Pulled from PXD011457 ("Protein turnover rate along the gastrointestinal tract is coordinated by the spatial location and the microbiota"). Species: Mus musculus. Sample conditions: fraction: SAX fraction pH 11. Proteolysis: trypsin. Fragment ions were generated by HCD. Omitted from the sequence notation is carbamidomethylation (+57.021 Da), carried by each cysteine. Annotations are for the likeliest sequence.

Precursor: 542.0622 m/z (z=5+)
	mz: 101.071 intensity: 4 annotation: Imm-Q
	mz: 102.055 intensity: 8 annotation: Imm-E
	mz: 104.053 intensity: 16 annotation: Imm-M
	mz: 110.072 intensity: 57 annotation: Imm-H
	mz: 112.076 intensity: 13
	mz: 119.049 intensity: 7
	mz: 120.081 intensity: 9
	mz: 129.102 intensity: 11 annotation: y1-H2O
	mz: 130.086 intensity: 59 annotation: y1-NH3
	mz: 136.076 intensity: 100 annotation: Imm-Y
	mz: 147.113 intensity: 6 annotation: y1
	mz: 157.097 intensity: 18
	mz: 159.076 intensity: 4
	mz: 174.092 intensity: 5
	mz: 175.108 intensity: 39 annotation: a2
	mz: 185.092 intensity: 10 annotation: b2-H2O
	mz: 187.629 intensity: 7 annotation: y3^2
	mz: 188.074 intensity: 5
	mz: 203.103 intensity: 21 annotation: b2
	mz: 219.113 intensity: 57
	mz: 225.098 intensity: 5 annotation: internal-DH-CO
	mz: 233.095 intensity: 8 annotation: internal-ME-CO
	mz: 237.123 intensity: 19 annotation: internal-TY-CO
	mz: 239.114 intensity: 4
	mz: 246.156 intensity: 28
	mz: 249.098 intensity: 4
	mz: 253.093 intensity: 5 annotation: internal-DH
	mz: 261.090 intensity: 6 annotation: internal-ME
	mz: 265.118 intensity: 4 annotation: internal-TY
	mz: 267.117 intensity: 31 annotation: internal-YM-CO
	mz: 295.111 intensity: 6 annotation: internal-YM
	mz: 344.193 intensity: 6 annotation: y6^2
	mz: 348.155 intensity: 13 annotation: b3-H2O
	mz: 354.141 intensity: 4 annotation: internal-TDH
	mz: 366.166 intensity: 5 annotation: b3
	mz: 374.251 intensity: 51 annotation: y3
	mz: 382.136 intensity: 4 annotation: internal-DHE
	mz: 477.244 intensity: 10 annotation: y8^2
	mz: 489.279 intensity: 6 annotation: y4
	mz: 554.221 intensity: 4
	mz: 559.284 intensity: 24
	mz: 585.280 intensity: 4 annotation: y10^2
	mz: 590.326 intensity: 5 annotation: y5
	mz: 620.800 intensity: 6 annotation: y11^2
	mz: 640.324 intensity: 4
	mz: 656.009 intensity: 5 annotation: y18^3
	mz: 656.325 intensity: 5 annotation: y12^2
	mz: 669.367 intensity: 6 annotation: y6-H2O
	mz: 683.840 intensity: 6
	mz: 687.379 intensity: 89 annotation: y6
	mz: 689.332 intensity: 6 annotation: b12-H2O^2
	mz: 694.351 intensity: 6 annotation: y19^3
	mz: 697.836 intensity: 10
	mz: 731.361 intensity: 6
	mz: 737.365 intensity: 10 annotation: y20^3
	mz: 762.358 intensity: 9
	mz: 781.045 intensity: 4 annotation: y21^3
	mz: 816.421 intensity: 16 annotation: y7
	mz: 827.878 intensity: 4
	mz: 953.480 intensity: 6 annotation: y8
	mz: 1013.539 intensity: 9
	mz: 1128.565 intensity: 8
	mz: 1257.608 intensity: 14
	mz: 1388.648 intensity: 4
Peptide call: TTYMEDGQIRSIAATDHEPTDARK
ID confidence: 99%
Competing matches: n/a
Modifications: none
Molecular formula: C112H180N34O42S
Monoisotopic mass: 2705.2715 Da
Mass error: +1.1 ppm
Explained intensity: 73%
Backbone bonds with an ion: 15 of 23
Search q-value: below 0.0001
Protein: Glutamyl aminopeptidase (Enpep, P16406)
Protein positions: 198-221
Stretches of unproven order: G7-I12, T15-D16, A22-R23